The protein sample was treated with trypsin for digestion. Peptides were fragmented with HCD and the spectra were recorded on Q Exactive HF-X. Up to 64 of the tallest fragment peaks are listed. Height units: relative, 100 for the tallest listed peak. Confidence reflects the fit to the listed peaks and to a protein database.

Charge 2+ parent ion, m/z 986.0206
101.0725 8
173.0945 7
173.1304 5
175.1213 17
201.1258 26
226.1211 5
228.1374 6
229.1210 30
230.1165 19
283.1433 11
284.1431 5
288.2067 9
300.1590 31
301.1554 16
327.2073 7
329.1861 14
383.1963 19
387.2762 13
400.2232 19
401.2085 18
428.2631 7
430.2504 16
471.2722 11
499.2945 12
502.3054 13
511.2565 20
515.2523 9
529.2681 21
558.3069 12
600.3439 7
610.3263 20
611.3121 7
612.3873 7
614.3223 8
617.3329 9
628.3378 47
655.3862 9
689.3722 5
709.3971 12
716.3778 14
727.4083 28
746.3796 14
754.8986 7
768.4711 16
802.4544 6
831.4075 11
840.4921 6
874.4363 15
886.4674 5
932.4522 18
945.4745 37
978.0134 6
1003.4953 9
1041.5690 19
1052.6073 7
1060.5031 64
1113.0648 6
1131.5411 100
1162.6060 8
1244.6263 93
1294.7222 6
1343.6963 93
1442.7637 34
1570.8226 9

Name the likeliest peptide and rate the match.
DIATQVVIADAQEDDVLR (99%)

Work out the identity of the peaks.
mz,ion
101.0725,imm. Q
173.0945,AT internal
175.1213,y(1)
201.1258,a(2)
228.1374,QV internal
229.1210,b(2)
230.1165,TQ internal
283.1433,ATQ-H2O internal
288.2067,y(2)
300.1590,b(3)
301.1554,ATQ internal
327.2073,QVV internal
329.1861,TQV internal
383.1963,b(4)-H2O
387.2762,y(3)
400.2232,ATQV internal
401.2085,b(4)
502.3054,y(4)
511.2565,b(5)-H2O
529.2681,b(5)
600.3439,a(6)
610.3263,b(6)-H2O
611.3121,b(6)-NH3
617.3329,y(5)
628.3378,b(6)
709.3971,b(7)-H2O
727.4083,b(7)
746.3796,y(6)
840.4921,b(8)
874.4363,y(7)
945.4745,y(8)
1060.5031,y(9)
1131.5411,y(10)
1244.6263,y(11)
1343.6963,y(12)
1442.7637,y(13)
1570.8226,y(14)
Probably mixed in: SLAENYELHILSTAPWK [z=2] - y(3) 430.2504, b(5) 515.2523, y(6) 689.3722, y(7) 802.4544, y(9) 1052.6073